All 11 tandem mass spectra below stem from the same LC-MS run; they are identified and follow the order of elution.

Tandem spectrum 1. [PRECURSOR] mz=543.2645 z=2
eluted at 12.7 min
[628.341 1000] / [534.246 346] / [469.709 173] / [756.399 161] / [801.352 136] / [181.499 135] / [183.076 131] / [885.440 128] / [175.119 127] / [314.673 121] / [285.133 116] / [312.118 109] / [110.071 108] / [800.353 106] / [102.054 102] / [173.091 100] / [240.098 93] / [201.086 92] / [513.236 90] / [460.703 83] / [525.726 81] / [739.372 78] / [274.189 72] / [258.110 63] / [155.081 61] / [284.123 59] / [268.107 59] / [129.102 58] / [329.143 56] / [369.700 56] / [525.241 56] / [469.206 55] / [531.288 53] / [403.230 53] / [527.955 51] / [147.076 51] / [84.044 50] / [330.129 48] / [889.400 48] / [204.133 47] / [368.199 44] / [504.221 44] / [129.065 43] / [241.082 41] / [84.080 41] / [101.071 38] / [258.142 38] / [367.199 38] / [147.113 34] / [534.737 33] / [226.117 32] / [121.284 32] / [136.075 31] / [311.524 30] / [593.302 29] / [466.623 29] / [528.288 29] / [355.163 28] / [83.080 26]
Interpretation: EAEQPQEVR - 99%
Calculated mass: 1084.5149 Da
Observed mass: 1084.514 Da
Annotated peaks:
[628.341 1000] y5 / [534.246 346] none / [469.709 173] none / [756.399 161] y6 / [801.352 136] none / [181.499 135] none / [183.076 131] b2-H2O / [885.440 128] y7 / [175.119 127] y1 / [314.673 121] y5^2 / [285.133 116] none / [312.118 109] b3-H2O / [110.071 108] none / [800.353 106] none / [102.054 102] a1 / [173.091 100] a2 / [240.098 93] int EQ-H2O / [201.086 92] b2 / [513.236 90] none / [460.703 83] none / [525.726 81] none / [739.372 78] y6-NH3 / [274.189 72] y2 / [258.110 63] int EQ / [155.081 61] none / [284.123 59] none / [268.107 59] none / [129.102 58] none / [329.143 56] int AEQ / [369.700 56] y6-H2O^2 / [525.241 56] none / [469.206 55] none / [531.288 53] y4 / [403.230 53] y3 / [527.955 51] none / [147.076 51] none / [84.044 50] imm E-H2O / [330.129 48] b3 / [889.400 48] none / [204.133 47] none / [368.199 44] none / [504.221 44] none / [129.065 43] none / [241.082 41] none / [84.080 41] none / [101.071 38] imm Q / [258.142 38] none / [367.199 38] none / [147.113 34] none / [534.737 33] none / [226.117 32] int QP / [121.284 32] none / [136.075 31] none / [311.524 30] none / [593.302 29] none / [466.623 29] none / [528.288 29] none / [355.163 28] int EQP / [83.080 26] none

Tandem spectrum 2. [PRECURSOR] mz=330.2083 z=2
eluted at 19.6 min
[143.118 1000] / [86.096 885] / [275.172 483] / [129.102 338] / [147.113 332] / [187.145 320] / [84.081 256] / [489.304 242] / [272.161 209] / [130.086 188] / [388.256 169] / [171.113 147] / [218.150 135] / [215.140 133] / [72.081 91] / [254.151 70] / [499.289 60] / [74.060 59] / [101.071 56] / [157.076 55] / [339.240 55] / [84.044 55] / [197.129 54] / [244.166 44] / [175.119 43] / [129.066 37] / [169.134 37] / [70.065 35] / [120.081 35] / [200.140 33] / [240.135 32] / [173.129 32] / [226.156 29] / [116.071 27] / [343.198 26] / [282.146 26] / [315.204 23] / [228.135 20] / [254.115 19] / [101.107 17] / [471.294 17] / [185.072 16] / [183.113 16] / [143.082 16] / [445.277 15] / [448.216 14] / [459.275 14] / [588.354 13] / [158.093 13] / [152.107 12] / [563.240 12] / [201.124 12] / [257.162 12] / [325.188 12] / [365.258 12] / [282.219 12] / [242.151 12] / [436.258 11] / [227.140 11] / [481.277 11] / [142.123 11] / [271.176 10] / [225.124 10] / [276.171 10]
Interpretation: GLTLGAK - 95%
Calculated mass: 658.4014 Da
Observed mass: 658.402 Da
Annotated peaks:
[143.118 1000] a2 / [86.096 885] imm L/I / [275.172 483] y3 / [129.102 338] y1-H2O / [147.113 332] y1 / [187.145 320] int LT-CO / [84.081 256] imm K-NH3 / [489.304 242] y5 / [272.161 209] b3 / [130.086 188] y1-NH3 / [388.256 169] y4 / [171.113 147] b2 / [218.150 135] y2 / [215.140 133] int LT / [72.081 91] none / [254.151 70] b3-H2O / [499.289 60] none / [74.060 59] imm T / [101.071 56] int GA-CO / [157.076 55] none / [339.240 55] none / [84.044 55] none / [197.129 54] int LT-H2O / [244.166 44] a3 / [175.119 43] none / [129.066 37] int GA / [169.134 37] none / [70.065 35] none / [120.081 35] none / [200.140 33] y2-H2O / [240.135 32] none / [173.129 32] none / [226.156 29] none / [116.071 27] none / [343.198 26] int TLGA / [282.146 26] none / [315.204 23] none / [228.135 20] none / [254.115 19] none / [101.107 17] imm K / [471.294 17] y5-H2O / [185.072 16] none / [183.113 16] none / [143.082 16] none / [445.277 15] none / [448.216 14] none / [459.275 14] none / [588.354 13] none / [158.093 13] none / [152.107 12] none / [563.240 12] none / [201.124 12] y2-NH3 / [257.162 12] y3-H2O / [325.188 12] none / [365.258 12] none / [282.219 12] none / [242.151 12] int LGA / [436.258 11] none / [227.140 11] none / [481.277 11] none / [142.123 11] none / [271.176 10] none / [225.124 10] none / [276.171 10] none

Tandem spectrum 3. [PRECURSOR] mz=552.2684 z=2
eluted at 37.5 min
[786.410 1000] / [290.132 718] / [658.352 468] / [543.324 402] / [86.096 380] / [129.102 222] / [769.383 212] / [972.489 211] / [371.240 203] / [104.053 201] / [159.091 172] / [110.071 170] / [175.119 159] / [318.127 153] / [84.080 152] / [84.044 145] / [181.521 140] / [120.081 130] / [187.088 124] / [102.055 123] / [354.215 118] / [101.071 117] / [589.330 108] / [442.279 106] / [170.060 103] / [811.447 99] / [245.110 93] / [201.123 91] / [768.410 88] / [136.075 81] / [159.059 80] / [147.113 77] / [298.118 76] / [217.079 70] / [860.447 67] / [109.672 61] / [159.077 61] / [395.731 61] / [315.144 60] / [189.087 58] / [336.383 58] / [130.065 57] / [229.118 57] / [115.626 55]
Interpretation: MWQDTAPVR - 99%
Calculated mass: 1102.5230 Da
Observed mass: 1102.522 Da
Annotated peaks:
[786.410 1000] y7 / [290.132 718] a2 / [658.352 468] y6 / [543.324 402] y5 / [86.096 380] none / [129.102 222] none / [769.383 212] y7-NH3 / [972.489 211] y8 / [371.240 203] y3 / [104.053 201] imm M / [159.091 172] imm W / [110.071 170] none / [175.119 159] y1 / [318.127 153] b2 / [84.080 152] none / [84.044 145] imm Q-NH3 / [181.521 140] none / [120.081 130] none / [187.088 124] none / [102.055 123] none / [354.215 118] y3-NH3 / [101.071 117] imm Q / [589.330 108] none / [442.279 106] y4 / [170.060 103] none / [811.447 99] none / [245.110 93] none / [201.123 91] none / [768.410 88] none / [136.075 81] none / [159.059 80] none / [147.113 77] none / [298.118 76] none / [217.079 70] none / [860.447 67] none / [109.672 61] none / [159.077 61] none / [395.731 61] none / [315.144 60] int WQ / [189.087 58] none / [336.383 58] none / [130.065 57] none / [229.118 57] none / [115.626 55] none

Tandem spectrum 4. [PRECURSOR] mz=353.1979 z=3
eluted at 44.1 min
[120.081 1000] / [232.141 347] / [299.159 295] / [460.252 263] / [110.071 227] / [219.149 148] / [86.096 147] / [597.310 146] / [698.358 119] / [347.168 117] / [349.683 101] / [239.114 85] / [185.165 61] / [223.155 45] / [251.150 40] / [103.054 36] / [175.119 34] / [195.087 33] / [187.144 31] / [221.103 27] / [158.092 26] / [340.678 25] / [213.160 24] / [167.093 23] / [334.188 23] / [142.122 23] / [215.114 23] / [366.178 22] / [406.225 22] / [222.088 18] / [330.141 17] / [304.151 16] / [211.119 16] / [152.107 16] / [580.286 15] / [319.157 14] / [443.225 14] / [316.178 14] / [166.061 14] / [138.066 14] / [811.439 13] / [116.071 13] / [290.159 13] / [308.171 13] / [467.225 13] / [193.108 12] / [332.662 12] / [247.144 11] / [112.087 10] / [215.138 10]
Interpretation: FVLTHLDGR - 99%
Calculated mass: 1056.5716 Da
Observed mass: 1056.572 Da
Annotated peaks:
[120.081 1000] imm F / [232.141 347] y2 / [299.159 295] y5^2 / [460.252 263] y4 / [110.071 227] imm H / [219.149 148] a2 / [86.096 147] imm L/I / [597.310 146] y5 / [698.358 119] y6 / [347.168 117] y3 / [349.683 101] y6^2 / [239.114 85] int TH / [185.165 61] int VL-CO / [223.155 45] int HL-CO / [251.150 40] int HL / [103.054 36] none / [175.119 34] y1 / [195.087 33] none / [187.144 31] int LT-CO / [221.103 27] int TH-H2O / [158.092 26] y1-NH3 / [340.678 25] y6-H2O^2 / [213.160 24] int VL / [167.093 23] none / [334.188 23] none / [142.122 23] none / [215.114 23] y2-NH3 / [366.178 22] int HLD / [406.225 22] y7^2 / [222.088 18] none / [330.141 17] y3-NH3 / [304.151 16] none / [211.119 16] int TH-CO / [152.107 16] none / [580.286 15] y5-NH3 / [319.157 14] none / [443.225 14] y4-NH3 / [316.178 14] none / [166.061 14] none / [138.066 14] none / [811.439 13] y7 / [116.071 13] none / [290.159 13] none / [308.171 13] none / [467.225 13] int THLD / [193.108 12] none / [332.662 12] none / [247.144 11] b2 / [112.087 10] imm R-NH3 / [215.138 10] int LT

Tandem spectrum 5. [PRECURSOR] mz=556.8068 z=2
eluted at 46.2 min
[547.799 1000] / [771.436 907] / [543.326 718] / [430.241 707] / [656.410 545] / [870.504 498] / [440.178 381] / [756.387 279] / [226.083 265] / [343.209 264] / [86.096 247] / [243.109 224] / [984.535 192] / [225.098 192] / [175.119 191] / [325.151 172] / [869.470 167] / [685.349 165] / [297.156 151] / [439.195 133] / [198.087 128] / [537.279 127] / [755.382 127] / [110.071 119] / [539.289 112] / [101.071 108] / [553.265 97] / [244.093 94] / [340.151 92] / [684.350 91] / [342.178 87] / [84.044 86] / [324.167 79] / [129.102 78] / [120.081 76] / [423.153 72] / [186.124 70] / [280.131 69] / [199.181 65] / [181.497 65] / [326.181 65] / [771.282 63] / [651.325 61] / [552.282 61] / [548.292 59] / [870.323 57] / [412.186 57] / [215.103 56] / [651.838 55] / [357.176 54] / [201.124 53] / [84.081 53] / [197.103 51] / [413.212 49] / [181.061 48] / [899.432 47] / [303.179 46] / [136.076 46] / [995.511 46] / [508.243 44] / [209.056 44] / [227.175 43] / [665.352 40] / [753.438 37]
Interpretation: QNVDLLSPAR - 99%
Calculated mass: 1111.5986 Da
Observed mass: 1111.599 Da
Annotated peaks:
[547.799 1000] precursor-H2O^2 / [771.436 907] y7 / [543.326 718] y5 / [430.241 707] y4 / [656.410 545] y6 / [870.504 498] y8 / [440.178 381] b4-NH3 / [756.387 279] none / [226.083 265] b2-NH3 / [343.209 264] y3 / [86.096 247] imm L/I / [243.109 224] b2 / [984.535 192] none / [225.098 192] b2-H2O / [175.119 191] y1 / [325.151 172] b3-NH3 / [869.470 167] none / [685.349 165] none / [297.156 151] none / [439.195 133] b4-H2O / [198.087 128] none / [537.279 127] none / [755.382 127] none / [110.071 119] none / [539.289 112] none / [101.071 108] a1 / [553.265 97] b5-NH3 / [244.093 94] none / [340.151 92] none / [684.350 91] none / [342.178 87] b3 / [84.044 86] imm Q-NH3 / [324.167 79] b3-H2O / [129.102 78] none / [120.081 76] none / [423.153 72] none / [186.124 70] none / [280.131 69] none / [199.181 65] int LL-CO / [181.497 65] none / [326.181 65] y3-NH3 / [771.282 63] none / [651.325 61] none / [552.282 61] b5-H2O / [548.292 59] precursor-NH3^2 / [870.323 57] none / [412.186 57] none / [215.103 56] int VD / [651.838 55] none / [357.176 54] none / [201.124 53] int LS / [84.081 53] none / [197.103 51] none / [413.212 49] y4-NH3 / [181.061 48] none / [899.432 47] none / [303.179 46] none / [136.076 46] none / [995.511 46] none / [508.243 44] none / [209.056 44] none / [227.175 43] int LL / [665.352 40] none / [753.438 37] none

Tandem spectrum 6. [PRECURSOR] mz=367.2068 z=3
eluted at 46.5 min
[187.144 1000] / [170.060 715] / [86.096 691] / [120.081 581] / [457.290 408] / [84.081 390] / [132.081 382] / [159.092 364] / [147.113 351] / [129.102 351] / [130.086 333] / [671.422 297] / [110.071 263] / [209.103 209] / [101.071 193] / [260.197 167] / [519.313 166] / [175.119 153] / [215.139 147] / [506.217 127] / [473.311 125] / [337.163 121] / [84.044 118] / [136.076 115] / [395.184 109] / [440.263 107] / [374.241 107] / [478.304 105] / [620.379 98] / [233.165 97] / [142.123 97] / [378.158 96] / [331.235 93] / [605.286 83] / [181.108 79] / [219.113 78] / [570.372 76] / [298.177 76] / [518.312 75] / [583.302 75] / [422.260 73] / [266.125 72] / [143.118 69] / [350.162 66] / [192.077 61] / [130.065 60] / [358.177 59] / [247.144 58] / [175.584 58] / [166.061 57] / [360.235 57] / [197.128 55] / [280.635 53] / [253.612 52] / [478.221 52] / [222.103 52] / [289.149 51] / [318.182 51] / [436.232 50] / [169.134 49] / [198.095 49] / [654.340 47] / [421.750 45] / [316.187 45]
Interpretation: WAHQVFALK - 99%
Calculated mass: 1098.5974 Da
Observed mass: 1098.599 Da
Annotated peaks:
[187.144 1000] none / [170.060 715] none / [86.096 691] imm L/I / [120.081 581] imm F / [457.290 408] none / [84.081 390] imm K-NH3 / [132.081 382] none / [159.092 364] imm W / [147.113 351] y1 / [129.102 351] y1-H2O / [130.086 333] y1-NH3 / [671.422 297] none / [110.071 263] imm H / [209.103 209] none / [101.071 193] imm Q / [260.197 167] y2 / [519.313 166] none / [175.119 153] none / [215.139 147] none / [506.217 127] b4-NH3 / [473.311 125] none / [337.163 121] int AHQ / [84.044 118] imm Q-NH3 / [136.076 115] none / [395.184 109] b3 / [440.263 107] none / [374.241 107] none / [478.304 105] y4 / [620.379 98] none / [233.165 97] none / [142.123 97] none / [378.158 96] none / [331.235 93] y3 / [605.286 83] b5-NH3 / [181.108 79] none / [219.113 78] none / [570.372 76] none / [298.177 76] none / [518.312 75] none / [583.302 75] none / [422.260 73] none / [266.125 72] none / [143.118 69] none / [350.162 66] none / [192.077 61] none / [130.065 60] none / [358.177 59] none / [247.144 58] none / [175.584 58] none / [166.061 57] none / [360.235 57] none / [197.128 55] none / [280.635 53] none / [253.612 52] b4-NH3^2 / [478.221 52] none / [222.103 52] none / [289.149 51] none / [318.182 51] int VFA / [436.232 50] int AHQV / [169.134 49] none / [198.095 49] b3^2 / [654.340 47] none / [421.750 45] y7^2 / [316.187 45] none
Likely co-fragmented peptide: TITLTLPGKR/3 at m/z 367.23, with y1 175.119, b2 215.139, b3 316.187, y3 360.235, y4 457.290, y5 570.372, y6 671.422

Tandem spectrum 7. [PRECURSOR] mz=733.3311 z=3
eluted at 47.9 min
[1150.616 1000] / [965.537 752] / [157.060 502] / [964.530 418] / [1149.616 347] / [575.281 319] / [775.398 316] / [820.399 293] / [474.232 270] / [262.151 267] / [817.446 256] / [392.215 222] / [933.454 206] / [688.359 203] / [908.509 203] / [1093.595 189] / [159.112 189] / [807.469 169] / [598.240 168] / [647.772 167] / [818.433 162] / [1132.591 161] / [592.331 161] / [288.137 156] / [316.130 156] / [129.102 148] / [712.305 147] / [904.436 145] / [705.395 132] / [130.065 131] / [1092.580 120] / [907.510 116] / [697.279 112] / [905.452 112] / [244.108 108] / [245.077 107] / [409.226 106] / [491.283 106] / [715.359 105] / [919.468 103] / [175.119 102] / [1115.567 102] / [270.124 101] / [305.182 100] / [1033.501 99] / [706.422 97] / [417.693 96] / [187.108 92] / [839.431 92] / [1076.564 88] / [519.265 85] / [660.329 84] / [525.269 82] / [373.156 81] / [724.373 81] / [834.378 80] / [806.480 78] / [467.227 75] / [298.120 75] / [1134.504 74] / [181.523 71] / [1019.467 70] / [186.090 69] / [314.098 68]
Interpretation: VPGQHVEADMDDESLTPDSR - 99%
Calculated mass: 2196.9593 Da
Observed mass: 2196.971 Da
Annotated peaks:
[1150.616 1000] none / [965.537 752] none / [157.060 502] none / [964.530 418] none / [1149.616 347] none / [575.281 319] y5 / [775.398 316] y7 / [820.399 293] none / [474.232 270] y4 / [262.151 267] y2 / [817.446 256] none / [392.215 222] none / [933.454 206] b9 / [688.359 203] y6 / [908.509 203] none / [1093.595 189] none / [159.112 189] none / [807.469 169] none / [598.240 168] none / [647.772 167] b12^2 / [818.433 162] none / [1132.591 161] none / [592.331 161] none / [288.137 156] none / [316.130 156] none / [129.102 148] none / [712.305 147] b13^2 / [904.436 145] y8 / [705.395 132] none / [130.065 131] none / [1092.580 120] none / [907.510 116] none / [697.279 112] none / [905.452 112] a9 / [244.108 108] none / [245.077 107] none / [409.226 106] none / [491.283 106] none / [715.359 105] none / [919.468 103] none / [175.119 102] y1 / [1115.567 102] none / [270.124 101] none / [305.182 100] none / [1033.501 99] none / [706.422 97] none / [417.693 96] none / [187.108 92] none / [839.431 92] none / [1076.564 88] none / [519.265 85] b5 / [660.329 84] none / [525.269 82] none / [373.156 81] none / [724.373 81] none / [834.378 80] none / [806.480 78] none / [467.227 75] b9^2 / [298.120 75] none / [1134.504 74] y10 / [181.523 71] none / [1019.467 70] y9 / [186.090 69] none / [314.098 68] none

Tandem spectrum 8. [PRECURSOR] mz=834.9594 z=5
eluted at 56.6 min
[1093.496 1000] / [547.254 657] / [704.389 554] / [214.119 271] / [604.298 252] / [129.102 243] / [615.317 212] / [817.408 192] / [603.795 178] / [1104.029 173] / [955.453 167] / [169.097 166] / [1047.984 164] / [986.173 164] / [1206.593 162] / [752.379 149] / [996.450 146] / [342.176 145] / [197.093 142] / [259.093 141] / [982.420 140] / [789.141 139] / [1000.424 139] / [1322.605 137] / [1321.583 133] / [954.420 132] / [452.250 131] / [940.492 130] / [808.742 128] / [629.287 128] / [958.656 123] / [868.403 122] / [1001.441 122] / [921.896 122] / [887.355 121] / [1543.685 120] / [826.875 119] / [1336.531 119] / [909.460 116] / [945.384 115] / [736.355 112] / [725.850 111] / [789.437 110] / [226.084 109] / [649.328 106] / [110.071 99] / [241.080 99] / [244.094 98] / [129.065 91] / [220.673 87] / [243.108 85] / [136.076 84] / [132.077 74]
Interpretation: VNQEEEEDKEETDDM[+15.9949]QLEEKEQQDLPEDHYGTFK - 90%
Calculated mass: 4169.7655 Da
Observed mass: 4169.761 Da
Annotated peaks:
[1093.496 1000] y9 / [547.254 657] y9^2 / [704.389 554] none / [214.119 271] b2 / [604.298 252] y10^2 13C / [129.102 243] y1-H2O / [615.317 212] y5 / [817.408 192] none / [603.795 178] y10^2 / [1104.029 173] none / [955.453 167] none / [169.097 166] none / [1047.984 164] none / [986.173 164] none / [1206.593 162] y10 / [752.379 149] y6 / [996.450 146] y8 / [342.176 145] b3 / [197.093 142] b2-NH3 / [259.093 141] none / [982.420 140] none / [789.141 139] none / [1000.424 139] none / [1322.605 137] none / [1321.583 133] y11 / [954.420 132] none / [452.250 131] y4 / [940.492 130] none / [808.742 128] none / [629.287 128] none / [958.656 123] none / [868.403 122] none / [1001.441 122] none / [921.896 122] none / [887.355 121] none / [1543.685 120] none / [826.875 119] none / [1336.531 119] none / [909.460 116] none / [945.384 115] none / [736.355 112] none / [725.850 111] none / [789.437 110] none / [226.084 109] none / [649.328 106] none / [110.071 99] imm H / [241.080 99] none / [244.094 98] none / [129.065 91] none / [220.673 87] none / [243.108 85] none / [136.076 84] imm Y / [132.077 74] none

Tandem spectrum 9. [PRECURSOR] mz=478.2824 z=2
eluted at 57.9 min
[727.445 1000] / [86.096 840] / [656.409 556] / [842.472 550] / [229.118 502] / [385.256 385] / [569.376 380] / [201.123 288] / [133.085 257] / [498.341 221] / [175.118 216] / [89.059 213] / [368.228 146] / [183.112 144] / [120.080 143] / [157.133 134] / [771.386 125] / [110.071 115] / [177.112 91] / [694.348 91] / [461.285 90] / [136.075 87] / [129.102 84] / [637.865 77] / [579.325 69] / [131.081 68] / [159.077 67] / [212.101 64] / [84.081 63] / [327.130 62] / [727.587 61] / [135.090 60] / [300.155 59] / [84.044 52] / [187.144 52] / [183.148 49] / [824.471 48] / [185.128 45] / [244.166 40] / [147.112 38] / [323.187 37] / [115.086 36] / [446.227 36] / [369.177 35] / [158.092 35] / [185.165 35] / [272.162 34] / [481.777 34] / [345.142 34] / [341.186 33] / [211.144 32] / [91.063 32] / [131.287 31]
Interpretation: LDASALPLR - 99%
Calculated mass: 954.5498 Da
Observed mass: 954.550 Da
Annotated peaks:
[727.445 1000] y7 / [86.096 840] imm L/I / [656.409 556] y6 / [842.472 550] y8 / [229.118 502] b2 / [385.256 385] y3 / [569.376 380] y5 / [201.123 288] a2 / [133.085 257] none / [498.341 221] y4 / [175.118 216] y1 / [89.059 213] none / [368.228 146] y3-NH3 / [183.112 144] none / [120.080 143] none / [157.133 134] int AL-CO / [771.386 125] none / [110.071 115] none / [177.112 91] none / [694.348 91] none / [461.285 90] none / [136.075 87] none / [129.102 84] none / [637.865 77] none / [579.325 69] none / [131.081 68] int AS-CO / [159.077 67] int AS / [212.101 64] none / [84.081 63] none / [327.130 62] none / [727.587 61] none / [135.090 60] none / [300.155 59] b3 / [84.044 52] none / [187.144 52] none / [183.148 49] int LP-CO / [824.471 48] none / [185.128 45] int AL / [244.166 40] none / [147.112 38] none / [323.187 37] none / [115.086 36] none / [446.227 36] none / [369.177 35] b4-H2O / [158.092 35] y1-NH3 / [185.165 35] none / [272.162 34] a3 / [481.777 34] none / [345.142 34] int DASA / [341.186 33] none / [211.144 32] int LP / [91.063 32] none / [131.287 31] none

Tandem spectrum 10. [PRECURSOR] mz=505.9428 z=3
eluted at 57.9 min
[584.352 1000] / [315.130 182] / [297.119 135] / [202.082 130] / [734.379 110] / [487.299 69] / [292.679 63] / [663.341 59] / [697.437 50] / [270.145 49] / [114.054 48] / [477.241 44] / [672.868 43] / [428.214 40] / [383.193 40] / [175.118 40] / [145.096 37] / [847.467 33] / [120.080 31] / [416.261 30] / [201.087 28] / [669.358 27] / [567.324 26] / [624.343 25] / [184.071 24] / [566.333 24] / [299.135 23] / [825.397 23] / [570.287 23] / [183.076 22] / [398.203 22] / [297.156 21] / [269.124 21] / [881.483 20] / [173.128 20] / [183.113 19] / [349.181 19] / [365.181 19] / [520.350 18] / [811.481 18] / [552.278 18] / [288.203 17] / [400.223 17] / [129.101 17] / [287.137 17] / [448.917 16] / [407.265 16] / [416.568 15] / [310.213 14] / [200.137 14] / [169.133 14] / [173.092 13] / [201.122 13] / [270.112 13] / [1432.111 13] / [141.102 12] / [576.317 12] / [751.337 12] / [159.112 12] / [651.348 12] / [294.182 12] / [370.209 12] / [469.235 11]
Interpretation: VTAPSNVLASVQSSR - 90%
Calculated mass: 1514.8053 Da
Observed mass: 1514.807 Da
Annotated peaks:
[584.352 1000] none / [315.130 182] none / [297.119 135] none / [202.082 130] none / [734.379 110] y7 / [487.299 69] none / [292.679 63] none / [663.341 59] y6 / [697.437 50] none / [270.145 49] none / [114.054 48] none / [477.241 44] y4 / [672.868 43] none / [428.214 40] none / [383.193 40] none / [175.118 40] y1 / [145.096 37] none / [847.467 33] y8 / [120.080 31] none / [416.261 30] none / [201.087 28] none / [669.358 27] b7 / [567.324 26] none / [624.343 25] none / [184.071 24] none / [566.333 24] none / [299.135 23] none / [825.397 23] none / [570.287 23] b6 / [183.076 22] none / [398.203 22] none / [297.156 21] none / [269.124 21] none / [881.483 20] none / [173.128 20] a2 / [183.113 19] b2-H2O / [349.181 19] y3 / [365.181 19] none / [520.350 18] none / [811.481 18] none / [552.278 18] b6-H2O / [288.203 17] none / [400.223 17] none / [129.101 17] none / [287.137 17] none / [448.917 16] none / [407.265 16] none / [416.568 15] none / [310.213 14] none / [200.137 14] none / [169.133 14] none / [173.092 13] none / [201.122 13] b2 / [270.112 13] none / [1432.111 13] none / [141.102 12] none / [576.317 12] y5 / [751.337 12] none / [159.112 12] none / [651.348 12] b7-H2O / [294.182 12] none / [370.209 12] none / [469.235 11] none

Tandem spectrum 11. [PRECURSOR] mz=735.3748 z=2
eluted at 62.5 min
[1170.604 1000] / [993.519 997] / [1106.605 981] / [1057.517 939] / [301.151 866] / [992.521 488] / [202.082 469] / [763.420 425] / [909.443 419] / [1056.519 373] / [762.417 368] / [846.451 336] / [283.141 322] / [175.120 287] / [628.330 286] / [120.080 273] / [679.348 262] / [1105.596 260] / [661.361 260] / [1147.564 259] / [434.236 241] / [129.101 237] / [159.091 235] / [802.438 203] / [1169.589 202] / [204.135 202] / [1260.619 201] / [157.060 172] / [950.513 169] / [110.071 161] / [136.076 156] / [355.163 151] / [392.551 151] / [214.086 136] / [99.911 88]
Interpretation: NSVLFM[+15.9949]TNIGTTR - 99%
Calculated mass: 1468.7344 Da
Observed mass: 1468.735 Da
Annotated peaks:
[1170.604 1000] none / [993.519 997] none / [1106.605 981] none / [1057.517 939] none / [301.151 866] b3 / [992.521 488] y9-CH4SO / [202.082 469] b2 / [763.420 425] none / [909.443 419] y8 / [1056.519 373] y9 / [762.417 368] y7 / [846.451 336] none / [283.141 322] b3-H2O / [175.120 287] y1 / [628.330 286] none / [120.080 273] imm F / [679.348 262] none / [1105.596 260] y10-CH4SO / [661.361 260] y6 / [1147.564 259] none / [434.236 241] y4 / [129.101 237] none / [159.091 235] none / [802.438 203] none / [1169.589 202] y10 / [204.135 202] none / [1260.619 201] none / [157.060 172] none / [950.513 169] none / [110.071 161] none / [136.076 156] none / [355.163 151] none / [392.551 151] none / [214.086 136] none / [99.911 88] none

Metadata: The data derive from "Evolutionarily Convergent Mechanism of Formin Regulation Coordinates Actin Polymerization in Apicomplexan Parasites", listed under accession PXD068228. organism=Toxoplasma gondii ME49. The sample was digested using trypsin. The peptides were measured on Orbitrap Eclipse.